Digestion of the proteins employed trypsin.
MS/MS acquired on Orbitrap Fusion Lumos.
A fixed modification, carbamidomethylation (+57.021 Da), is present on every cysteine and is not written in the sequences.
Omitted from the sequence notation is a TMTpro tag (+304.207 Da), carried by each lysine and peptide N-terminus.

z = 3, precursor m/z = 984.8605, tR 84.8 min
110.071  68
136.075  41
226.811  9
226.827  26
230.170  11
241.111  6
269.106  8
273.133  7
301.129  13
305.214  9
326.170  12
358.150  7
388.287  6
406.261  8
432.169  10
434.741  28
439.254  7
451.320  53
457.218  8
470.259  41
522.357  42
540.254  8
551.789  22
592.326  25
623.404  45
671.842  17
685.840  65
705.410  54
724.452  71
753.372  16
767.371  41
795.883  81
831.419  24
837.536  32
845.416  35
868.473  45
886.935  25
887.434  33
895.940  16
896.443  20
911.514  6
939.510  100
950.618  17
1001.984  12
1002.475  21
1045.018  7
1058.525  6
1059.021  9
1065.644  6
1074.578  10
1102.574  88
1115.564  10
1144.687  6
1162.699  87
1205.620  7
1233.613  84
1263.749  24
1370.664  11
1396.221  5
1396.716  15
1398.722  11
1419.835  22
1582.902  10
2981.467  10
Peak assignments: 451.320 -> y1 +K, 522.357 -> y2 +A, 623.404 -> y3 +T, 724.452 -> y4 +T, 837.536 -> y5 +L, 950.618 -> y6 +L, 1065.644 -> y7 +D, 1162.699 -> y8 +P, 1263.749 -> y9 +T, 1419.835 -> y11 +GV, 1582.902 -> y12 +Y, 406.261 -> b1 +T, 592.326 -> b3 +GE, 705.410 -> b4 +L, 868.473 -> b5 +Y, 939.510 -> b6 +A, 1102.574 -> b7 +Y, 1233.613 -> b8 +M, 1370.664 -> b9 +H, 685.840 -> b9^2, 767.371 -> b10^2 +Y, 795.883 -> b11^2 +G, 845.416 -> b12^2 +V, 895.940 -> b13^2 +T, 1001.984 -> b15^2 +PD, 1058.525 -> b16^2 +L, 1144.687 -> y8-18, 886.935 -> b13-18^2, 911.514 -> a6, 1074.578 -> a7, 1205.620 -> a8, 241.111 -> int. MH-28, 269.106 -> int. MH, 273.133 -> int. HY-28, 301.129 -> int. HY, 326.170 -> int. PDL, 358.150 -> int. HYG, 432.169 -> int. YMH, 439.254 -> int. PDLL, 457.218 -> int. HYGV, 110.071 -> imm. H, 136.075 -> imm. Y, 305.214 -> whole tag, 887.434 -> b13-18^2 iso1, 896.443 -> b13^2 iso1, 1059.021 -> b16^2 iso1
Top candidate: TGELYAYMHYGVTPDLLTTAK 99%
Modifications: only the fixed ones
Formula: C123[13C]14H212N26[15N]4O39S
Error: -0.1 ppm
Backbone bonds with an ion: 19 of 20
Order not shown by the fragments: G2-E3